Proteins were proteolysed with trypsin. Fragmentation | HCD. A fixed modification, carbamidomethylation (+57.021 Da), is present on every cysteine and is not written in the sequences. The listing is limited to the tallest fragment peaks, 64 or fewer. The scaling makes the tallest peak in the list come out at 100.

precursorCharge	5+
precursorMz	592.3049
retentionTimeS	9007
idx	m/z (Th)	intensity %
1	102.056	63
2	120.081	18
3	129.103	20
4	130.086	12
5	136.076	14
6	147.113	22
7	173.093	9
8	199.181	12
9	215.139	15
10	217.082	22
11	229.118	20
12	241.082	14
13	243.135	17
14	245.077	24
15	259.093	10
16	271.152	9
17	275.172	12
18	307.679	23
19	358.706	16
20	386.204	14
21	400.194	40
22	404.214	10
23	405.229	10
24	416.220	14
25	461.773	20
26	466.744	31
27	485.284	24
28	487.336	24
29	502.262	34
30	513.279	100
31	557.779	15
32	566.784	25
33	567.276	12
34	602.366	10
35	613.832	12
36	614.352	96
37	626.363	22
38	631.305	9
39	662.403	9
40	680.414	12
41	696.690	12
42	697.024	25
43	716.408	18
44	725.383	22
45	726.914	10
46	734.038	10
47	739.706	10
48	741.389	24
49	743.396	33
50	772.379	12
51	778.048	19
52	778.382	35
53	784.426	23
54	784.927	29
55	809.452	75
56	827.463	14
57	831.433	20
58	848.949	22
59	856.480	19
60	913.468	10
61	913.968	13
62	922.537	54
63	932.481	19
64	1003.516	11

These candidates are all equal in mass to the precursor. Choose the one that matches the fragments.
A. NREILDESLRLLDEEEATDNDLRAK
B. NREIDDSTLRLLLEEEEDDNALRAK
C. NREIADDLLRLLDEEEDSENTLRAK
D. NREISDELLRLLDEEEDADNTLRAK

A. The number of matched b and y ions is 26 for A, 5 for B, 5 for C and 14 for D.

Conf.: almost certain
Fragment annotation:
m/z 147.113: y1+
m/z 487.336: y4+
m/z 602.366: y5+
m/z 716.408: y6+
m/z 358.706: y6++
m/z 831.433: y7+
m/z 416.220: y7++
m/z 932.481: y8+
m/z 466.744: y8++
m/z 1003.516: y9+
m/z 502.262: y9++
m/z 566.784: y10++
m/z 631.305: y11++
m/z 696.690: y18+++
m/z 739.706: y19+++
m/z 778.048: y20+++
m/z 271.152: b2+
m/z 400.194: b3+
m/z 513.279: b4+
m/z 626.363: b5+
m/z 741.389: b6+
m/z 613.832: b10++
m/z 726.914: b12++
m/z 784.426: b13++
m/z 848.949: b14++
m/z 913.468: b15++
m/z 129.103: y1-H2O+
m/z 130.086: y1-NH3+
m/z 557.779: y10-H2O++
m/z 485.284: a4+
m/z 173.093: int(AT)
m/z 215.139: int(EI-CO)
m/z 217.082: int(ES)
m/z 229.118: int(LD)
m/z 241.082: int(EE-H2O)
m/z 243.135: int(EI)
m/z 245.077: int(DE)
m/z 259.093: int(EE)
m/z 102.056: imm E
m/z 697.024: y18+++ isotope
m/z 778.382: y20+++ isotope
m/z 784.927: b13++ isotope
m/z 913.968: b15++ isotope